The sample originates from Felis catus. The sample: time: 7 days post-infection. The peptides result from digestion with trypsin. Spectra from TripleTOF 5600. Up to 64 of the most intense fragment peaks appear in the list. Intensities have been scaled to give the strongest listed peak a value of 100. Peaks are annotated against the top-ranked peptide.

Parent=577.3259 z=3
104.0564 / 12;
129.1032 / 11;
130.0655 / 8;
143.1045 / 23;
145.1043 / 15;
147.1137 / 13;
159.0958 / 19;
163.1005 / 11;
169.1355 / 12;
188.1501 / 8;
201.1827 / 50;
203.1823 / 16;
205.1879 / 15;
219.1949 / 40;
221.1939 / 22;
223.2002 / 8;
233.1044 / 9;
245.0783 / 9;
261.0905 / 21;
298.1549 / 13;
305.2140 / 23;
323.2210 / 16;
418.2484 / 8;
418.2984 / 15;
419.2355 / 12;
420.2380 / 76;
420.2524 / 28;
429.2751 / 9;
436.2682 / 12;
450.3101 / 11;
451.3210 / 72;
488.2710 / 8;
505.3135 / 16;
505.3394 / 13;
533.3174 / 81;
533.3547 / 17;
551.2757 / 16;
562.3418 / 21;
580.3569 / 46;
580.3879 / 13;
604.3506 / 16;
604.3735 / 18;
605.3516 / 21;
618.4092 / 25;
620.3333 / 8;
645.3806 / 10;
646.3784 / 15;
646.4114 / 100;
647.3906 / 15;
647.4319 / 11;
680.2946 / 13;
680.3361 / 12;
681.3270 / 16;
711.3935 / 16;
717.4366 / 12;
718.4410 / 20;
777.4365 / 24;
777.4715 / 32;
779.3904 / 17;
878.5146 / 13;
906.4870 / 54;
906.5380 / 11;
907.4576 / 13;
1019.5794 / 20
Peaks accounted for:
- 451.3210: y1 +K(itraq8)
- 580.3569: y2 +E
- 711.3935: y3 +M
- 420.2380: b1 +(itraq8)-D
- 533.3174: b2 +L
- 646.4114: b3 +L
- 777.4365: b4 +M
- 906.4870: b5 +E
- 1019.5794: b6 +L
- 562.3418: y2-H2O
- 618.4092: a3
- 305.2140: whole tag
Matches:
* (itraq8)-DLLMELMEK(itraq8) | 0.99
PTMs: an iTRAQ 8-plex tag on the N-terminus and an iTRAQ 8-plex tag on K9
Elemental formula: C62[13C]14H132N16[15N]2O22S2
Precursor mass error: -3.3 ppm
Explained intensity: 41%
Cleavages seen: 8 of 8
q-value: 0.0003
Residues whose order the peaks leave open: none